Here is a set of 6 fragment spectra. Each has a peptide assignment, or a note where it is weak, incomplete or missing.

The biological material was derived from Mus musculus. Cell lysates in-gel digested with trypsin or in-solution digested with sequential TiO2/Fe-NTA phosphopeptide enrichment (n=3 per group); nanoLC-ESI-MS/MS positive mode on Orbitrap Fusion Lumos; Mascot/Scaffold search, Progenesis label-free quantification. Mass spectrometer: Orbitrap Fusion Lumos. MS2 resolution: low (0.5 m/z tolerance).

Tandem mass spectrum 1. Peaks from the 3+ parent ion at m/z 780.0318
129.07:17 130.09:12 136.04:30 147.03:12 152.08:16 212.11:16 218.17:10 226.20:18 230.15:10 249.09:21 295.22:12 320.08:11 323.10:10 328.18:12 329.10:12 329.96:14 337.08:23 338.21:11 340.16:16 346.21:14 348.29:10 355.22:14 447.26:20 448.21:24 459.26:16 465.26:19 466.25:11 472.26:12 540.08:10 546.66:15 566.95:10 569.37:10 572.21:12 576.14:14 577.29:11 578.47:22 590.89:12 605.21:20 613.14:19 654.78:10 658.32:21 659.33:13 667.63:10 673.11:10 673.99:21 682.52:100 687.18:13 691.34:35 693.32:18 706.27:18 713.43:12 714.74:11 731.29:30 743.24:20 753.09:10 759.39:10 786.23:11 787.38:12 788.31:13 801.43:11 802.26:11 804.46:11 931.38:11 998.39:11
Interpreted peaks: y(6)-H2O 682.52, b(4)-NH3 448.21, b(3) 337.08, y(10)(2+) 578.47, b(6)-H2O 658.32, b(2)-NH3 249.09, b(4)-H2O 447.26, b(4) 465.26, y(1)-H2O 129.07, y(4) 459.26, y(3) 346.21, y(3)-H2O 328.18, y(5) 572.21, y(1) 147.03, b(7) 804.46, y(7) 801.43, b(9)-H2O 998.39, b(3)-NH3 320.08, y(2) 218.17
Leading candidate: QHAQPNQPDS[+79.9663]PQETQIIQAK (99%)
PTMs: phosphorylation on S10; Share of listed intensity explained: 38%; Protein match: G1/S-specific cyclin-E2 (Ccne2, Q9Z238); Location: 12-31; Order not fixed by the main ion series: Q1-A3, P5-Q7, P8-S10, P11-E13, T14-Q15

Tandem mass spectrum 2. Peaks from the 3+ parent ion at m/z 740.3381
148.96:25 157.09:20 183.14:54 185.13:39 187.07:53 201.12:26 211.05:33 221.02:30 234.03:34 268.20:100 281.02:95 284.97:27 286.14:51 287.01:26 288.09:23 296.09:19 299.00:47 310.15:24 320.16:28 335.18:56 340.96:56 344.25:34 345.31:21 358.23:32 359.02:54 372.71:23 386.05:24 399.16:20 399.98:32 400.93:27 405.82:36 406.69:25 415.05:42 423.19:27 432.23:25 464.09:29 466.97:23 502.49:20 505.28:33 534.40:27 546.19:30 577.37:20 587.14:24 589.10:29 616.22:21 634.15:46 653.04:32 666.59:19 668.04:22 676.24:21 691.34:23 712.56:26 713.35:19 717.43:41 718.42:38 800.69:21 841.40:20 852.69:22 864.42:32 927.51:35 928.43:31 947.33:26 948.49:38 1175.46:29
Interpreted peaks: b(3)-H2O 268.20, y(3) 335.18, b(3) 286.14, b(2) 185.13, y(2) 234.03, y(5) 505.28, y(8) 864.42, b(5) 546.19, y(9)-H3PO4 947.33, y(6)-H2O 616.22, a(2) 157.09, b(4) 399.16
Leading candidate: LATLFGDVEDLT[+79.9663]DDEVATSK (99%)
PTMs: phosphorylation on T12; Share of listed intensity explained: 22%; Protein match: Protein MCM10 homolog (Mcm10, Q0VBD2); Location: 74-93; Order not fixed by the main ion series: L1-A2, G6-T12, D13-E15, V16-A17, S19-K20

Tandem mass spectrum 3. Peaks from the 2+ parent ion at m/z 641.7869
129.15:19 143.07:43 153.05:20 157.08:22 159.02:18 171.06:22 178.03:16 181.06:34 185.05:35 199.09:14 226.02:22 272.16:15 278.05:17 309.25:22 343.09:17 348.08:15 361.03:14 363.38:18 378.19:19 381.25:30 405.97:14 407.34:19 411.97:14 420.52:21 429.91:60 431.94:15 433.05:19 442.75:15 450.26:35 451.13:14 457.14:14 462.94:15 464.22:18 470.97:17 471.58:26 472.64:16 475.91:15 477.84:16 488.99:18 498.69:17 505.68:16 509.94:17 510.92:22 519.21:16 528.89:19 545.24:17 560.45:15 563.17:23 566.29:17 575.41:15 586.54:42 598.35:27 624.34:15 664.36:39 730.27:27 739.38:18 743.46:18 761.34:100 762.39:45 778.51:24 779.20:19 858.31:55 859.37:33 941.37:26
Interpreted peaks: none
Leading candidate: none found

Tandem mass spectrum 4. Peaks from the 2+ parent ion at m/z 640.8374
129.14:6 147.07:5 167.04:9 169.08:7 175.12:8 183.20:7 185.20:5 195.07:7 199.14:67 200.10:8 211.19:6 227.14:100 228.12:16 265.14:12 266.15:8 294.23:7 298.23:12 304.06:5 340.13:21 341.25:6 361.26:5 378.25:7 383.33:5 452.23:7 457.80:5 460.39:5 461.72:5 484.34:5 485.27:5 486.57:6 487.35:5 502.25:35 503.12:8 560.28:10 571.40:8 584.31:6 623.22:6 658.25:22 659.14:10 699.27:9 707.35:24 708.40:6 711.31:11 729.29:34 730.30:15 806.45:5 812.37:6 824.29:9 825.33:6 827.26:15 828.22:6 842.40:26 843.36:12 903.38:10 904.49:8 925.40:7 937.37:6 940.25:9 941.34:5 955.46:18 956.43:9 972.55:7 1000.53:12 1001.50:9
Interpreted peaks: none
Leading candidate: unidentified

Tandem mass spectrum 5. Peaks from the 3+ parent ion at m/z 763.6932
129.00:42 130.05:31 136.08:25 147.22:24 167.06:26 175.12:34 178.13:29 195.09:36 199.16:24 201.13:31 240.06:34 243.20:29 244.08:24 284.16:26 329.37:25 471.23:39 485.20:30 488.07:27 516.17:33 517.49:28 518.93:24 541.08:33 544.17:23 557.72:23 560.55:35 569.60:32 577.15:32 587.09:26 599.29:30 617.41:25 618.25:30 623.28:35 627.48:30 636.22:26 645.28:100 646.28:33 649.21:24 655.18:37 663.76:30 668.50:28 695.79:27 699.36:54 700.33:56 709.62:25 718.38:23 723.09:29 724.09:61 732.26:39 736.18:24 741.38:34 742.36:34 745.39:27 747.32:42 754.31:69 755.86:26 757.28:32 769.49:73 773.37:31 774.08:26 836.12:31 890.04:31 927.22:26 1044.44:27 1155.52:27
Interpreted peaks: none
Leading candidate: none found

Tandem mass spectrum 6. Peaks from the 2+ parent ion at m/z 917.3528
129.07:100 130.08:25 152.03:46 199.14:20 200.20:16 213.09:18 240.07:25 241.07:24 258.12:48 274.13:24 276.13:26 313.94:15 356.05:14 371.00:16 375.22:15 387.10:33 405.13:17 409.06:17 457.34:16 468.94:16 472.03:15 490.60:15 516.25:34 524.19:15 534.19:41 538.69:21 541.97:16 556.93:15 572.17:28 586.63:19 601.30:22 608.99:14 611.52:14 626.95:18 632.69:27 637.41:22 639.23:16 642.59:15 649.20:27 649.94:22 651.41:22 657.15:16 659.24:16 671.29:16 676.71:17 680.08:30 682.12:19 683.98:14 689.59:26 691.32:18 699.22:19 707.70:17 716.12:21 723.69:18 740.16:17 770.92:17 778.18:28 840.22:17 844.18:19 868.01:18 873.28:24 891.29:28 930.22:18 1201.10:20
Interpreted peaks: y(1)-H2O 129.07, y(2)-H2O 258.12, y(4) 534.19, y(3)-H2O 387.10, y(7) 891.29, y(6) 778.18, y(5) 649.20, y(2) 276.13, y(7)-H2O 873.28, b(11)-H3PO4(2+) 601.30, prec-H3PO4(2+) 868.01, y(3) 405.13, b(6) 740.16
Leading candidate: KAS[+79.9663]EDESDLEDEEEK selected as M+1 (85%) / KASEDES[+79.9663]DLEDEEEK selected as M+1 (10%)
PTMs: phosphorylation on S3; Share of listed intensity explained: 30%; Protein match: DNA replication licensing factor MCM3 (Mcm3, P25206); Location: 666-680; Order not fixed by the main ion series: K1-E6, S7-D8, E14-K15